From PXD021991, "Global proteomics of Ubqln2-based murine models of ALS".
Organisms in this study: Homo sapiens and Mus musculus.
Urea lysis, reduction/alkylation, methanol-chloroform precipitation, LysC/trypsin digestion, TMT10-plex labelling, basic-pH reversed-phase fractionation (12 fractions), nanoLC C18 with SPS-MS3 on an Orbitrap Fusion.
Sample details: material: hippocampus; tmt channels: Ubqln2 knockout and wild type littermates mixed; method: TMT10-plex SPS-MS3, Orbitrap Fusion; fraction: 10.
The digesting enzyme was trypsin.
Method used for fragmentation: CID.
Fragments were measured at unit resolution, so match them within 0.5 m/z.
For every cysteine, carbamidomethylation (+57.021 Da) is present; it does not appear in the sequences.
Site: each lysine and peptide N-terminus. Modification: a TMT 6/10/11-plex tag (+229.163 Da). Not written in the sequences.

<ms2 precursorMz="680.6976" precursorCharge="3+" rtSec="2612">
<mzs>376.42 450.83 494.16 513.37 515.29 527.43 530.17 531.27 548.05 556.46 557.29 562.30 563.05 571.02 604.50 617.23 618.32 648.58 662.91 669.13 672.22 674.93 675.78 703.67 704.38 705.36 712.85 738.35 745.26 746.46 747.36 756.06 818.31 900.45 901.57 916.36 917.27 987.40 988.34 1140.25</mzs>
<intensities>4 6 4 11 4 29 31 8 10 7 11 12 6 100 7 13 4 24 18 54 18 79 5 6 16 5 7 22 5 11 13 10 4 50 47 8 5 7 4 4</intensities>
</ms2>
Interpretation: DAVTEGNHSPVSSPGK (very strong, 99%)
Mods: only the fixed ones | Theoretical neutral mass: 2039.0689 Da | Mass error: +1.0 ppm | Matched intensity: 70% | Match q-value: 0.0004 | Source protein: A-kinase anchor protein SPHKAP (Sphkap, Q6NSW3) | Protein positions: 1361-1376 | Protein's organism: Mus musculus | Precursor neutral mass: 2039.071 Da
Ions assigned: 530.17 [y3 +PGK], 617.23 [y4 +S], 704.38 [y5 +S], 900.45 [y7 +PV], 450.83 [y7^2], 987.40 [y8 +S], 494.16 [y8^2], 648.58 [y11^2 +GNH], 515.29 [b3 +DAV], 745.26 [b5 +TE], 916.36 [b7 +GN], 527.43 [b8^2 +H], 571.02 [b9^2 +S], 669.13 [b11^2 +PV], 756.06 [b13^2 +SS], 747.36 [b13-NH3^2 or b13-H2O^2], 674.93 [prec-H2O^3], 531.27 [y3+i], 618.32 [y4+i], 705.36 [y5+i], 917.27 [b7+i], 988.34 [y8+i]